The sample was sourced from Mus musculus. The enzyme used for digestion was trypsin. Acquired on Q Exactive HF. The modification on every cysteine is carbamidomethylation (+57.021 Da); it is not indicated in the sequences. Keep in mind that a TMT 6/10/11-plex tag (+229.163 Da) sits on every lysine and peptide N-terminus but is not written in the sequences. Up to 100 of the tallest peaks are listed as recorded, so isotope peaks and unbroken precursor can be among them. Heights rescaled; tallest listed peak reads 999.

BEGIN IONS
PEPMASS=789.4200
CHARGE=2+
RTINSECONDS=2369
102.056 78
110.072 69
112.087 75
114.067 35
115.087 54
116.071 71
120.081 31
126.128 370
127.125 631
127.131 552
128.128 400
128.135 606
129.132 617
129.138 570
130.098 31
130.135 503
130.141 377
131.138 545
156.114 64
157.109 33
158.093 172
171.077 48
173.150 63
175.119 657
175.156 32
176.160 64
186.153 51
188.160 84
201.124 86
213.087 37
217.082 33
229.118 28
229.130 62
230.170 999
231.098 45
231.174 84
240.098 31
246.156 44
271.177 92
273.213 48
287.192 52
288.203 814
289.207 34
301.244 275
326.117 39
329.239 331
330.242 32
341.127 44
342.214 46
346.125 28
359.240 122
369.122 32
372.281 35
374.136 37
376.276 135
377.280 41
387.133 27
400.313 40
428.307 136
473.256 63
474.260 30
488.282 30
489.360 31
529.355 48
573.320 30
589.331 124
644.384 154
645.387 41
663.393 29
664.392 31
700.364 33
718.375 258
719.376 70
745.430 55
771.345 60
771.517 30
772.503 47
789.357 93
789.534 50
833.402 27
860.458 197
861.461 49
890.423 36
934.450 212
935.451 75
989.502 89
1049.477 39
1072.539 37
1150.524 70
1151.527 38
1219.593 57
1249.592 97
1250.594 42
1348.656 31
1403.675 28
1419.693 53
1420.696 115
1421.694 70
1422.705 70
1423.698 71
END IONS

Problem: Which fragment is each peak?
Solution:
175.119: y1 +R
246.156: y2 +A
359.240: y3 +L
488.282: y4 +E
589.331: y5 +T
718.375: y6 +E
833.402: y7 +D
934.450: y8 +T
1049.477: y9 +D
1150.524: y10 +T
1249.592: y11 +V
329.239: b1 +V
428.307: b2 +V
529.355: b3 +T
644.384: b4 +D
745.430: b5 +T
860.458: b6 +D
989.502: b7 +E
1219.593: b9 +TE
157.109: y1-H2O
158.093: y1-NH3
229.130: y2-NH3
342.214: y3-NH3
700.364: y6-H2O
1072.539: b8-H2O
301.244: a1
400.313: a2
201.124: internal VT
213.087: internal ET-H2O
217.082: internal TD
231.098: internal ET
346.125: internal TDE
102.056: imm(E)
112.087: imm(R-NH3)
230.170: intact tag
126.128: tag reporter
127.125: tag reporter
127.131: tag reporter
128.128: tag reporter
128.135: tag reporter
129.132: tag reporter
129.138: tag reporter
130.135: tag reporter
130.141: tag reporter
131.138: tag reporter
231.174: intact tag M+1
330.242: b1 M+1
645.387: b4 M+1
719.376: y6 M+1
861.461: b6 M+1
935.451: y8 M+1
1151.527: y10 M+1
1250.594: y11 M+1

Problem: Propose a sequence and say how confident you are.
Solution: {"VVTDTDETELAR": 0.99}

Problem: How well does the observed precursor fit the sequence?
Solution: The mass error is +6.8 ppm, as the calculated m/z is 789.4146.